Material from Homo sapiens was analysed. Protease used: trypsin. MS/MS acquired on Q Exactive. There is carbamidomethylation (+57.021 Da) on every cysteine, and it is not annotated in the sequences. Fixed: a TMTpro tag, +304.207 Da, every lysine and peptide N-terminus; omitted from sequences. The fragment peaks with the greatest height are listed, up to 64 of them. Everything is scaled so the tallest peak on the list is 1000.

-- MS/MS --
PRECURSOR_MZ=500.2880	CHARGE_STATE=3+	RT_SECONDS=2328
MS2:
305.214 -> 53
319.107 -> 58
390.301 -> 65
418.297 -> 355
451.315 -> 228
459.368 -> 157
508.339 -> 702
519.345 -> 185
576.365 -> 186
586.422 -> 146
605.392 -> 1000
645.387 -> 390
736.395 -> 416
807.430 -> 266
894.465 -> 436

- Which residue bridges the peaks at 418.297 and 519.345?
  Delta = 101.048; match: threonine (T) (residue mass 101.048).

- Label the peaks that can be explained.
  451.315 [y1], 508.339 [y2], 605.392 [y3], 418.297 [b1], 519.345 [b2], 576.365 [b3], 736.395 [b4], 807.430 [b5], 894.465 [b6], 390.301 [a1], 319.107 [int. TGC], 305.214 [tag ion]

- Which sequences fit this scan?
  - ITGCASPGK | 99%